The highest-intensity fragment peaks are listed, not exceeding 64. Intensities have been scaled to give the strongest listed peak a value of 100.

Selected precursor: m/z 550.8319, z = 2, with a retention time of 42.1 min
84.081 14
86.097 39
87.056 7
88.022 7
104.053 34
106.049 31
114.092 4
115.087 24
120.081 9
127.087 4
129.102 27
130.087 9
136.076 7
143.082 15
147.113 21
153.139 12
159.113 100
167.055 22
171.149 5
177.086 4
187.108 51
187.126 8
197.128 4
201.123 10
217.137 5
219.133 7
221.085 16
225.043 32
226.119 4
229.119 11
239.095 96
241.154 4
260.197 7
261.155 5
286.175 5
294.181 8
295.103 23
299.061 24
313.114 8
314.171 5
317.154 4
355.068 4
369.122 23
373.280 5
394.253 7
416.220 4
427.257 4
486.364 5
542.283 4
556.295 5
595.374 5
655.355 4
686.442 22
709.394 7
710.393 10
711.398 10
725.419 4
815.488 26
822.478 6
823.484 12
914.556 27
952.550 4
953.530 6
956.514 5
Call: SVVEAELLLK (prob. 99%)
PTMs: none; Mass error: +0.3 ppm; Matched intensity: 39%; Precursor neutral mass: 1099.649 Da; Order not fixed by the main ion series: S1-V2, A5-E6
Peaks accounted for:
147.11	y1
260.20	y2
373.28	y3
486.36	y4
686.44	y6
815.49	y7
914.56	y8
187.11	b2
286.18	b3
129.10	y1-H2O
130.09	y1-NH3
159.11	a2
314.17	int. AEL
427.26	int. AELL
84.08	immonium K-NH3
86.10	immonium L/I

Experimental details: The biological material was derived from Homo sapiens. Sample conditions: material: kidney tumour tissue; clinical group: renal cell carcinoma; extract: HLA class I immunopeptides (W6/32 immunoprecipitation); fraction: 5. No protease was used to prepare these peptides. Acquired on Q Exactive HF.